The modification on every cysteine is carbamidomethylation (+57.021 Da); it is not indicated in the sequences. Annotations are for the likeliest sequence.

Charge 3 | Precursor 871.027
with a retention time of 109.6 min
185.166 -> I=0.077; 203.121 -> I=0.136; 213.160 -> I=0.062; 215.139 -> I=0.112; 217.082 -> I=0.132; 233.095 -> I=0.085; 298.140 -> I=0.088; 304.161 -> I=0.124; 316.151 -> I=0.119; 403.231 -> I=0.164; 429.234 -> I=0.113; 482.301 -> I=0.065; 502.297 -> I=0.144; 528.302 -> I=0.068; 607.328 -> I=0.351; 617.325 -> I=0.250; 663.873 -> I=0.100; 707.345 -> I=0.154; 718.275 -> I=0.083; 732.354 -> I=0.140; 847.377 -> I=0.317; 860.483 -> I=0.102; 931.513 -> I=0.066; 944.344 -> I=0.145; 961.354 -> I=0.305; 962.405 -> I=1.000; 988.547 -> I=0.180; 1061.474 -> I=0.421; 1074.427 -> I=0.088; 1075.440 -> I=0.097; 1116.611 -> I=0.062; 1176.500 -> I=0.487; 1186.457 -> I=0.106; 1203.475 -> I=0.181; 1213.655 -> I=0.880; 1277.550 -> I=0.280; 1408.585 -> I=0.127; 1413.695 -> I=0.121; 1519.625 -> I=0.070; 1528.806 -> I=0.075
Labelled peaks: 304.161 = y2 +ER | 403.231 = y3 +V | 502.297 = y4 +V | 617.325 = y5 +D | 732.354 = y6 +D | 847.377 = y7 +D | 962.405 = y8 +D | 1061.474 = y9 +V | 1176.500 = y10 +D | 1277.550 = y11 +T | 1408.585 = y12 +M | 718.275 = b6 | 961.354 = b8 +NE | 1074.427 = b9 +I | 1203.475 = b10 +E | 1519.625 = y13-H2O | 1186.457 = b10-NH3 | 203.121 = a2 | 217.082 = int TD | 233.095 = int MT | 298.140 = int TDV-H2O | 316.151 = int TDV
Shortlist:
1. VMDEQDNEIEMTDVDDDDVVER [near certain]
Modifications: none | Formula: C103H163N27O48S2 | Calculated mass: 2610.0585 Da | Explained intensity: 63% | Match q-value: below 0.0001 | Protein match: DNA-directed RNA polymerase subunit beta (rpoB, Q932F8) | Protein's organism: Staphylococcus aureus | Neutral mass: 2610.059 Da | Residues the ladder does not order: V1-D6, N7-E8, E21-R22

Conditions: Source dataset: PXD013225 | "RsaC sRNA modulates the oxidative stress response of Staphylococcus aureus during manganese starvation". The specimen is from Staphylococcus aureus. The sample: material: cytoplasmic proteins; method: label-free nanoLC-MS/MS. The proteins were cleaved with trypsin.